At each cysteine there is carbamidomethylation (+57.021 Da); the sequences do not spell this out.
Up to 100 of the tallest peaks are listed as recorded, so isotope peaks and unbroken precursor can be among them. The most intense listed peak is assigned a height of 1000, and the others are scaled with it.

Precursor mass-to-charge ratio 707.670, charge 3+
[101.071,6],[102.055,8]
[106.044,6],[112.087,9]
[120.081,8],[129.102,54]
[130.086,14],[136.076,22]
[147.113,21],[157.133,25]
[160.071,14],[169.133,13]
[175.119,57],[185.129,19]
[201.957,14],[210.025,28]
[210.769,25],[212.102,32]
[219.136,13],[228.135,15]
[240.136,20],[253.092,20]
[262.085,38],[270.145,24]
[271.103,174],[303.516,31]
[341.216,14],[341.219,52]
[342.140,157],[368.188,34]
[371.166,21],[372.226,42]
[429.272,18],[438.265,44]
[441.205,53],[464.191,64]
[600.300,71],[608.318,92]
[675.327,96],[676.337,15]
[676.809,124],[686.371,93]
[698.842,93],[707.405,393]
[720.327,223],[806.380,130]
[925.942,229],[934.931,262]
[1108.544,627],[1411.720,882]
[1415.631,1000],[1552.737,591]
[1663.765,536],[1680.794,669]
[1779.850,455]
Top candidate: (fo)-GGQAVQLSEDHVPDREAER
ID confidence: 0.30
Observed mass: 2119.988 Da
Ions assigned: 175.119 y1 | 1108.544 y9 | 676.809 y11(2+) | 720.327 y12(2+) | 1552.737 y13 | 1680.794 y14 | 1779.850 y15 | 925.942 y16(2+) | 271.103 b3 | 342.140 b4 | 441.205 b5 | 1663.765 y14-NH3 | 253.092 b3-H2O | 228.135 VQ internal | 341.216 VQL internal | 101.071 immonium Q | 102.055 immonium E | 112.087 immonium R-NH3

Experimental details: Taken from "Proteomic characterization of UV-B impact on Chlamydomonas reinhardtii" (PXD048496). Material from Chlamydomonas reinhardtii was analysed. Experimental condition: material: cells, membrane-enriched pellet; treatment: UV-B; time: 16 h; medium: High Salt Medium. Enzyme used for proteolysis: trypsin. The measurements were made on Q Exactive HF.